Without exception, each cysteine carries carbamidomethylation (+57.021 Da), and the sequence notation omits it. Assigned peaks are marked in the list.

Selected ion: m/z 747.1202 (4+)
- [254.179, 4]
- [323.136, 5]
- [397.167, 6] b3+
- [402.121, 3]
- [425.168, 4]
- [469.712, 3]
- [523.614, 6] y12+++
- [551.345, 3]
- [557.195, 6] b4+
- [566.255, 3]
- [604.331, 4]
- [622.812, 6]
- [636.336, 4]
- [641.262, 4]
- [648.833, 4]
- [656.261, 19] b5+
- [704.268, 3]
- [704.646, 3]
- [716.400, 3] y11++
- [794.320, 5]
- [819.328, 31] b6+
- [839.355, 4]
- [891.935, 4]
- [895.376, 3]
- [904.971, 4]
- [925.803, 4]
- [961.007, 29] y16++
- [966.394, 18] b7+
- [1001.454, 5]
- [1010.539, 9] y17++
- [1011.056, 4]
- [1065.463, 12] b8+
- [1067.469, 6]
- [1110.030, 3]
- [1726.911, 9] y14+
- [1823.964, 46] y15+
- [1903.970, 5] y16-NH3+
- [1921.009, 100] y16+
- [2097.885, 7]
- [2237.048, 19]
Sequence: VHCCVYFVPPTGHCLRPLDIEFLR
Probability correct: 0.90
PTMs: only the fixed ones
Elemental formula: C135H205N37O34S3
Calculated mass: 2984.4612 Da
Precursor mass error: -3.2 ppm
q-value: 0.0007
Protein: Septin-9 (Septin12, A0A2R8VJU7)
Residues: 156-179
Species: Mus musculus
Precursor neutral mass: 2984.452 Da

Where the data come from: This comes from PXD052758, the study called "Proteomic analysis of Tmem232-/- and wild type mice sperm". The sample was prepared from Mus musculus. Experimental condition: material: sperm from caudal epididymis; time: 8 weeks old; multiplexed genotypes: Tmem232 knockout and wild type. Proteins were digested with trypsin. The instrument was timsTOF Pro. Processing: isotope clusters collapsed and converted to charge 1; other peaks left as measured.